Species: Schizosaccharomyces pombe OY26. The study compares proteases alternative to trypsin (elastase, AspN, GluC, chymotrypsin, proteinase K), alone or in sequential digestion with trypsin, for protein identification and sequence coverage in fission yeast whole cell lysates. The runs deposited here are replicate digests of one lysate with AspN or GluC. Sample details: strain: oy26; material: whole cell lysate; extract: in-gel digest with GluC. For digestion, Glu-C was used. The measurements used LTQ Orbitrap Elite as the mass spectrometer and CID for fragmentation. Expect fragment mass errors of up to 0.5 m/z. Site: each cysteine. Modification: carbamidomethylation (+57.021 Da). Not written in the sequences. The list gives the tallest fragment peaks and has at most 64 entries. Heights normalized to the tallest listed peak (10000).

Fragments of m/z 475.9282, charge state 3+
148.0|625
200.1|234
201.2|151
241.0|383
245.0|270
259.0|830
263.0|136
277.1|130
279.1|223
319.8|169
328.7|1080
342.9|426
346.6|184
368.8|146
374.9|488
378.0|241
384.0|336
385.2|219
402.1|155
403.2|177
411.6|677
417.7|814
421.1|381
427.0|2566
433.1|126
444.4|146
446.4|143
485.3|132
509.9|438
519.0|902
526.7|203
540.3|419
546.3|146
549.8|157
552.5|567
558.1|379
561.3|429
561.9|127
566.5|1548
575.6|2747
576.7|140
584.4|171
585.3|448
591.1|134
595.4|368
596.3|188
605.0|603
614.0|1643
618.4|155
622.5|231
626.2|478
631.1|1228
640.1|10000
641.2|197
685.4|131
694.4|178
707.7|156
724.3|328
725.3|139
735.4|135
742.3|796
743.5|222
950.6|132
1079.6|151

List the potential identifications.
AKGKSIVGAHSLEE
Chance of being right: 0.99

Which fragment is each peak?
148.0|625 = y1
200.1|234 = b2
201.2|151 = unassigned
241.0|383 = unassigned
245.0|270 = unassigned
259.0|830 = y2-H2O
263.0|136 = unassigned
277.1|130 = unassigned
279.1|223 = unassigned
319.8|169 = unassigned
328.7|1080 = unassigned
342.9|426 = b7(2+)
346.6|184 = unassigned
368.8|146 = unassigned
374.9|488 = unassigned
378.0|241 = unassigned
384.0|336 = unassigned
385.2|219 = b4
402.1|155 = unassigned
403.2|177 = unassigned
411.6|677 = unassigned
417.7|814 = unassigned
421.1|381 = y8(2+)
427.0|2566 = b13(3+)
433.1|126 = unassigned
444.4|146 = unassigned
446.4|143 = unassigned
485.3|132 = unassigned
509.9|438 = b11-H2O(2+)
519.0|902 = b11(2+)
526.7|203 = unassigned
540.3|419 = unassigned
546.3|146 = unassigned
549.8|157 = unassigned
552.5|567 = unassigned
558.1|379 = unassigned
561.3|429 = unassigned
561.9|127 = unassigned
566.5|1548 = b12-H2O(2+)
575.6|2747 = b12(2+)
576.7|140 = unassigned
584.4|171 = unassigned
585.3|448 = unassigned
591.1|134 = unassigned
595.4|368 = unassigned
596.3|188 = unassigned
605.0|603 = unassigned
614.0|1643 = y12(2+) or y5
618.4|155 = unassigned
622.5|231 = unassigned
626.2|478 = unassigned
631.1|1228 = b13-H2O(2+)
640.1|10000 = b13(2+)
641.2|197 = unassigned
685.4|131 = unassigned
694.4|178 = unassigned
707.7|156 = unassigned
724.3|328 = unassigned
725.3|139 = unassigned
735.4|135 = unassigned
742.3|796 = y7
743.5|222 = unassigned
950.6|132 = unassigned
1079.6|151 = unassigned

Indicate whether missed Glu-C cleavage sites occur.
Number missed: 1, directly after E13.

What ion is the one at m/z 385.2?
It is b4 at m/z 385.2: the first 4 residues (AKGK), charge 1+.